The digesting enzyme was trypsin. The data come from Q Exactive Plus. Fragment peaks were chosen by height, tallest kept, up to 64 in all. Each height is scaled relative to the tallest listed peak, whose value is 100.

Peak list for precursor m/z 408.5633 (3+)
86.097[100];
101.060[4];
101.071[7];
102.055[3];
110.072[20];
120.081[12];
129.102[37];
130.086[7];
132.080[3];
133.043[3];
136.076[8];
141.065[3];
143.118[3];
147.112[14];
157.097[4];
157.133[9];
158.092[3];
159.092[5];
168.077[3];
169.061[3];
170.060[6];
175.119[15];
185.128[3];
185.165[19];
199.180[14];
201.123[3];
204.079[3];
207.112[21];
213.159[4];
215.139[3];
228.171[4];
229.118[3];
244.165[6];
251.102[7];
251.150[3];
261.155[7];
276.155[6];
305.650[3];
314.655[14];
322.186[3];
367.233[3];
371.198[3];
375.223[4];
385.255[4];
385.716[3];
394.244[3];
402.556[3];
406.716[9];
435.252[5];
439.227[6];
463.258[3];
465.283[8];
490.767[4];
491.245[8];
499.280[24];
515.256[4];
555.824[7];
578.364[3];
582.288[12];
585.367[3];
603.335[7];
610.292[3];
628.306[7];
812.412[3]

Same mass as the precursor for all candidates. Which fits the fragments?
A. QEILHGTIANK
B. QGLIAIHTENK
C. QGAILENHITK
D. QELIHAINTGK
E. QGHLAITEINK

Option B, QGLIAIHTENK.

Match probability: 0.99
Assigned peaks:
86.097 imm(L/I)
101.071 a1
102.055 imm(E)
110.072 imm(H)
129.102 y1-H2O
130.086 y1-NH3
147.112 y1
157.133 internal IA-CO
158.092 a2
168.077 b2-H2O
169.061 b2-NH3
185.128 internal IA
251.150 internal IH
261.155 y2
305.650 y5-H2O(2+)
314.655 y5(2+)
322.186 internal AIH
371.198 y6(2+)
394.244 b4-H2O
402.556 p-H2O(3+)
406.716 y7(2+)
463.258 y8(2+)
465.283 b5-H2O
491.245 y4
578.364 b6-H2O
610.292 y5-H2O
628.306 y5